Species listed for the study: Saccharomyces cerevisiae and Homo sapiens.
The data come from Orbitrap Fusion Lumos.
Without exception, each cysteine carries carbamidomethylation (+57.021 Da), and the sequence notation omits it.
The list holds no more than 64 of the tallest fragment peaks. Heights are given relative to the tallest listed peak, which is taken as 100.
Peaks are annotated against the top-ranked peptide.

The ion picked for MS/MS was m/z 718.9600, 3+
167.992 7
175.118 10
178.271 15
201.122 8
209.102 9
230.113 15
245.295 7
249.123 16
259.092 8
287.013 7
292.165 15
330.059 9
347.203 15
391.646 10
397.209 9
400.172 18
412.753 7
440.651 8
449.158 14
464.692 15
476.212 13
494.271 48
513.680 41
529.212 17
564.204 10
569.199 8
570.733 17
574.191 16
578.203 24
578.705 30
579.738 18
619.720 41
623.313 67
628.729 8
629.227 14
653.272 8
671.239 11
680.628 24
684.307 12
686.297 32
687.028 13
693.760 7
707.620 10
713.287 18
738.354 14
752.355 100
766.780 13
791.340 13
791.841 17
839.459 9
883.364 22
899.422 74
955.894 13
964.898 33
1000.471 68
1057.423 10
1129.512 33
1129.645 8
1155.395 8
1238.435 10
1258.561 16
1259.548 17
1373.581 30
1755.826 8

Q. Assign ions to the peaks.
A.
175.118,y1 +R
347.203,y3 +TA
494.271,y4 +F
623.313,y5 +E
752.355,y6 +E
899.422,y7 +F
1000.471,y8 +T
1129.512,y9 +E
1258.561,y10 +E
1373.581,y11 +D
791.340,y13²⁺ +AH
292.165,b2 +KY
574.191,b4 +S(ph)D
391.646,b6²⁺ +AH
449.158,b7²⁺ +D
513.680,b8²⁺ +E
1155.395,b9 +E
578.203,b9²⁺
628.729,b10²⁺ +T
766.780,b12²⁺ +FE
883.364,y15-H3PO4²⁺
964.898,y16-H3PO4²⁺
476.212,b4-H3PO4
684.307,b6-H3PO4
400.172,b7-H3PO4²⁺
440.651,b7-NH3²⁺
464.692,b8-H3PO4²⁺
1057.423,b9-H3PO4
529.212,b9-H3PO4²⁺
569.199,b9-H2O²⁺
1238.435,b10-H2O
579.738,b10-H3PO4²⁺
619.720,b10-H2O²⁺
653.272,b11-H3PO4²⁺
686.297,precursor-H3PO4³⁺
713.287,precursor-NH3³⁺
209.102,AH internal
249.123,TF internal
259.092,EE internal
578.705,b9²⁺+i
791.841,y13²⁺+i
1259.548,y10+i

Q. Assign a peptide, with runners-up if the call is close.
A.
1) KYS(ph)DAHDEETFEEFTAR (very high)

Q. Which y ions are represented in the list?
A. y1, y3, y4, y5, y6, y7, y8, y9, y10, y11 and y13.